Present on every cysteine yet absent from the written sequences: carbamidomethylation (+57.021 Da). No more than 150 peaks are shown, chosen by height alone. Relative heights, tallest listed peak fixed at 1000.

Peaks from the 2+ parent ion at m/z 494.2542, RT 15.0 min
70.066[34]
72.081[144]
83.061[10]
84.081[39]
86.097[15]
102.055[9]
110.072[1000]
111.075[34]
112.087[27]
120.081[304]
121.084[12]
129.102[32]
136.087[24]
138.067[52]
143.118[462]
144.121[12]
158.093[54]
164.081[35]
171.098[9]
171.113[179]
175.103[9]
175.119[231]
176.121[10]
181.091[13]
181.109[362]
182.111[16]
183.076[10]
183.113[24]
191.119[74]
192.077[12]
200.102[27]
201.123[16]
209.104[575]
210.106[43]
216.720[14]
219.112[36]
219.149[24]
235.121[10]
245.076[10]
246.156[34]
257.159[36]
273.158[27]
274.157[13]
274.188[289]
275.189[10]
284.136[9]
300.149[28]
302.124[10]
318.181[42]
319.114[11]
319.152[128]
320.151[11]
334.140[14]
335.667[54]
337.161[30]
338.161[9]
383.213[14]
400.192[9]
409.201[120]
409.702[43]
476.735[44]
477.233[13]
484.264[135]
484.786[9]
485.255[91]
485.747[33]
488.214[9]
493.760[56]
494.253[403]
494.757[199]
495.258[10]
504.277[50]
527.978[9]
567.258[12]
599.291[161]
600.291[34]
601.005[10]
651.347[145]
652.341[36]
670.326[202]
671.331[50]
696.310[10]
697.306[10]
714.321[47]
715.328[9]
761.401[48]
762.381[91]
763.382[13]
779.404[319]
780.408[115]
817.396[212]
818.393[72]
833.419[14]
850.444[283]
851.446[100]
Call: HAQFTEVR (confidence 99%)
PTMs: none; Monoisotopic mass: 986.4934 Da; Intensity explained: 65%; Bond coverage: 6 of 7; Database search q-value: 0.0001; Protein match: DUF1704 domain-containing protein (FRAAL5442, Q0REN3); Location: 202-209; Protein's organism: Frankia alni; Neutral mass: 986.494 Da
Interpreted peaks: 175.12 is y1, 274.19 is y2, 504.28 is y4, 651.35 is y5, 779.40 is y6, 850.44 is y7, 209.10 is b2, 337.16 is b3, 714.32 is b6, 158.09 is y1-17, 257.16 is y2-17, 761.40 is y6-18, 762.38 is y6-17, 833.42 is y7-17, 319.15 is b3-18, 284.14 is b5-18^2, 696.31 is b6-18, 181.11 is a2, 494.25 is p^2, 200.10 is internal AQ, 477.23 is internal FTEV, 72.08 is V immonium, 102.06 is E immonium, 110.07 is H immonium, 112.09 is R-17 immonium, 120.08 is F immonium, 111.08 is H immonium M+1, 121.08 is F immonium M+1, 176.12 is y1 M+1, 182.11 is a2 M+1, 210.11 is b2 M+1, 275.19 is y2 M+1, 338.16 is b3 M+1, 494.76 is p^2 M+1, 495.26 is p^2 M+2, 715.33 is b6 M+1, 763.38 is y6-17 M+1, 780.41 is y6 M+1, 851.45 is y7 M+1
Probably mixed in: AVFADTHAR [z=2] - 171.11 is b2, 246.16 is y2, 318.18 is b3, 383.21 is y3, 484.26 is y4, 599.29 is y5, 670.33 is y6, 817.40 is y7

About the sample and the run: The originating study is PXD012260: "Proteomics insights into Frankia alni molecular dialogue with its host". The sample comes from Frankia alni ACN14a. Recorded for this sample: strain: ACN14a. Cleavage enzyme: trypsin. Instrument: Q Exactive.